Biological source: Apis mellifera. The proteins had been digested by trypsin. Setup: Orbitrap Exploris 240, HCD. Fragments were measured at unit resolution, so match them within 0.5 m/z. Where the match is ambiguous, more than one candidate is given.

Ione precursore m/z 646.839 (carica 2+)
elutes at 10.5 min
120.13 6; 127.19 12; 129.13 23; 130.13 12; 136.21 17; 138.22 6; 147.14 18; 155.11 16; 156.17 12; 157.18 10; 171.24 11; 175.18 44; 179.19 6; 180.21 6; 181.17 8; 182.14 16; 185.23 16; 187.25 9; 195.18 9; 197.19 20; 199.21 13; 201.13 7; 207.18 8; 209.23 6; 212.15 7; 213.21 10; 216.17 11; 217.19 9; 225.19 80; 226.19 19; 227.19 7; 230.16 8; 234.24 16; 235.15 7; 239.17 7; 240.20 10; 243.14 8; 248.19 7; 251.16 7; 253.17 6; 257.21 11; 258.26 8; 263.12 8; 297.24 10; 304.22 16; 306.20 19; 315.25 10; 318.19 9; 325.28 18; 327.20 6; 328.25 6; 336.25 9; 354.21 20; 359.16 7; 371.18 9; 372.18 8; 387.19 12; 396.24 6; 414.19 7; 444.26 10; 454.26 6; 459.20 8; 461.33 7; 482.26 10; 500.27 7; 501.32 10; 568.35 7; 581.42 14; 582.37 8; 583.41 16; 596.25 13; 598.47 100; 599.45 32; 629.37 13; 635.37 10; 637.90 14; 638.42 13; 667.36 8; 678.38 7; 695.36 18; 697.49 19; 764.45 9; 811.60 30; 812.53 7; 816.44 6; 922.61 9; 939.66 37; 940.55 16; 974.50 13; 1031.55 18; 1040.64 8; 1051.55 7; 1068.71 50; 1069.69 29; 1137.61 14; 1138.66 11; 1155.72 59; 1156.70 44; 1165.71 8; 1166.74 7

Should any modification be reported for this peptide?
None to report.

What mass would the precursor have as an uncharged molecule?
1291.663 Da, the result of (m/z minus 1.00728) times 2.

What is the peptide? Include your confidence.
HSEQNVPGAVVR (confidence 0.99)

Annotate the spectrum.
175.18 [y1], 197.19 [a2], 207.18 [b2-H2O], 225.19 [b2], 257.21 [y2-NH3], 336.25 [b3-H2O], 354.21 [b3], 444.26 [y4], 454.26 [a4], 482.26 [b4], 501.32 [y5], 568.35 [a5], 581.42 [y6-NH3], 596.25 [b5], 598.47 [y6], 599.45 [y6 M+1], 637.90 [p-H2O 2+], 667.36 [a6], 678.38 [b6-NH3], 695.36 [b6], 697.49 [y7], 764.45 [a7], 811.60 [y8], 812.53 [y8 M+1], 922.61 [y9-NH3], 939.66 [y9], 940.55 [y9 M+1], 1051.55 [y10-NH3], 1068.71 [y10], 1069.69 [y10 M+1], 1155.72 [y11], 1156.70 [y11 M+1]

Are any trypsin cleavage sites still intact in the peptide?
Missed cleavages: none.